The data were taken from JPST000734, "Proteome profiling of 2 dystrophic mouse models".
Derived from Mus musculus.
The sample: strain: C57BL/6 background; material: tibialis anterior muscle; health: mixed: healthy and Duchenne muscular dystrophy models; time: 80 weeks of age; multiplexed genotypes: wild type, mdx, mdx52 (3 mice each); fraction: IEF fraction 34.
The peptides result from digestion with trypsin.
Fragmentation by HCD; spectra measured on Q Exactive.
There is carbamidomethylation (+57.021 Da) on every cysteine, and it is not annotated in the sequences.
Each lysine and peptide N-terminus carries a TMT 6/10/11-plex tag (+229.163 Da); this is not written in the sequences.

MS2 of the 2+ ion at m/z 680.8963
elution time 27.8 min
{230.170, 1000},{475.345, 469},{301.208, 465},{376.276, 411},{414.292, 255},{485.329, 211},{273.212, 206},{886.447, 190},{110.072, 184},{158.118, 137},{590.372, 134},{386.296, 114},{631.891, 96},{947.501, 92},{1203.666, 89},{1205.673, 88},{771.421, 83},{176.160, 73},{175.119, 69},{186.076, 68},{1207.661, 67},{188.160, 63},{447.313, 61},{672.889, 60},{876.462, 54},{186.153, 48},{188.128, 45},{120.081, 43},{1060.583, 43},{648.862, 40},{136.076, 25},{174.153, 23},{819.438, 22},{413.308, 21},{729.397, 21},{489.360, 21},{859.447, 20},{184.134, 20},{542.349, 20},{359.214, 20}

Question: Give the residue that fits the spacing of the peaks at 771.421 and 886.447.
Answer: With a residue mass of 115.027, aspartate (D) matches the gap of 115.026.

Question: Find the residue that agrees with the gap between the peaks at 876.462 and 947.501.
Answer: The spacing comes out at 71.039. That corresponds to alanine (A), residue mass 71.037.

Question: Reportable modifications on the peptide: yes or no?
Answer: The answer is no.

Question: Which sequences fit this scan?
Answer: AIAGNDDVK [secure]

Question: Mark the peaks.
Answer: 376.276: y1, 475.345: y2, 590.372: y3, 819.438: y5, 876.462: y6, 947.501: y7, 1060.583: y8, 301.208: b1, 414.292: b2, 485.329: b3, 542.349: b4, 771.421: b6, 886.447: b7, 273.212: a1, 386.296: a2, 230.170: cleaved tag

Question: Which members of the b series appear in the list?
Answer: b1, b2, b3, b4, b6 and b7.